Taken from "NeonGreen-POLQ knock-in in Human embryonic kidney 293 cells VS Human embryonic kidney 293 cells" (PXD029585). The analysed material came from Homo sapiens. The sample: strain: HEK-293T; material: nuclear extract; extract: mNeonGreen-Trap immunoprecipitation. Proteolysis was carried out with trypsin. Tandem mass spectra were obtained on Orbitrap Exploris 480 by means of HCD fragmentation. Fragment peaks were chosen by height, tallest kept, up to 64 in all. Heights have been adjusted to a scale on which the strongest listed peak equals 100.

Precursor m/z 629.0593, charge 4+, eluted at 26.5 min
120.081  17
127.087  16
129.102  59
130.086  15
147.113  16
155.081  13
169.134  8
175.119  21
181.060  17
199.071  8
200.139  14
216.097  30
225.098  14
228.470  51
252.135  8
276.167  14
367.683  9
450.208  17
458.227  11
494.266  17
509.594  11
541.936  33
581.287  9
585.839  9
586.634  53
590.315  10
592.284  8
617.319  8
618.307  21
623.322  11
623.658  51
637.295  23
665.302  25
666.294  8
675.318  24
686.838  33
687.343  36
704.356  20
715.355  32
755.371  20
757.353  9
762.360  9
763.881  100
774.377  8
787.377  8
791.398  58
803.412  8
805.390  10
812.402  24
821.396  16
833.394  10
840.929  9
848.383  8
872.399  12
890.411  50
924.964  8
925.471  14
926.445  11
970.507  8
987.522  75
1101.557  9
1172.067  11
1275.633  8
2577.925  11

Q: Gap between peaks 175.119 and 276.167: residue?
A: For a gap of 101.048, the match is threonine (T), with residue mass 101.048.

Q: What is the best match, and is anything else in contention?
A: SQPNHTPAGPPGPSSNPVSNGKETR
Certainty: 0.99
Competing matches: none

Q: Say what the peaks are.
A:
mz,ion
763.881,y15^2+
987.522,y9
791.398,y7
890.411,b9
687.343,y6-NH3
541.936,y16^3+
686.838,y13^2+
715.355,y14^2+
216.097,b2
665.302,b6
812.402,y16^2+
175.119,y1
755.371,y15-NH3^2+
704.356,y6
494.266,y9^2+
450.208,internal PNHT
127.087,internal GP-CO
276.167,y2
925.471,y19^2+ 13C
155.081,internal GP
872.399,b9-H2O
458.227,y13^3+
509.594,y15^3+
833.394,b8
805.390,a8
590.315,y5
840.929,y17^2+
1101.557,y10
762.360,b7
924.964,y19^2+
199.071,b2-NH3
774.377,y7-NH3
803.412,y16-H2O^2+
1275.633,y12
970.507,y9-NH3
252.135,internal GPP

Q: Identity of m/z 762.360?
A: The ion at m/z 762.360 is b7, corresponding to the first 7 residues (SQPNHTP), charge 1+.